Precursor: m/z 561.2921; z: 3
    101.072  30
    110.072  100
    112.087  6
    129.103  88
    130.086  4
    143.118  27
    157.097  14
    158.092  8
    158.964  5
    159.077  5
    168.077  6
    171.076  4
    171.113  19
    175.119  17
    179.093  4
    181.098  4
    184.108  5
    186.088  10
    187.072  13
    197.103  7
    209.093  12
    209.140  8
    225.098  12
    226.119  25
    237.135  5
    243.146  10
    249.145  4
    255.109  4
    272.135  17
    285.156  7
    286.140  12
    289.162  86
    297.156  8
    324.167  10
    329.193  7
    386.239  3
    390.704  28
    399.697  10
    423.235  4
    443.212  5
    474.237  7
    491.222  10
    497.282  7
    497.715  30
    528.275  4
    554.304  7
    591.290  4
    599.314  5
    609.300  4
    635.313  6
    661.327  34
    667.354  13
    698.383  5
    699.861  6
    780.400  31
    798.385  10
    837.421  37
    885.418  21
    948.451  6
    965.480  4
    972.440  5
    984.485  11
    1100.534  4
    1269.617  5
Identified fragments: 175.119 is y1; 289.162 is y2; 491.222 is y4; 661.327 is y6; 798.385 is y7; 399.697 is y7^2; 885.418 is y8; 443.212 is y8^2; 984.485 is y9; 1269.617 is y12; 635.313 is y12^2; 171.113 is b2; 285.156 is b3; 599.314 is b6; 698.383 is b7; 158.092 is y1-NH3; 272.135 is y2-NH3; 143.118 is a2; 159.077 is AS internal; 186.088 is AN internal; 187.072 is GE internal; 197.103 is SH-CO internal; 209.140 is HV-CO internal; 225.098 is SH internal; 237.135 is HV internal; 243.146 is NK internal; 286.140 is GEV internal; 324.167 is VSH internal; 423.235 is VVSH internal; 110.072 is immonium H; 112.087 is immonium R-NH3
First choice: VANKGEVVSHVASDNR
Est. probability: 99%
Molecular formula: C69H116N24O25 | Precursor error: +0.1 ppm | Bond coverage: 11 of 15 | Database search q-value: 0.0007 | Order not shown by the fragments: V1-A2, G5-E6, V11-A12, S13-D14

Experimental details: Digestion was done with trypsin. The instrument was Q Exactive.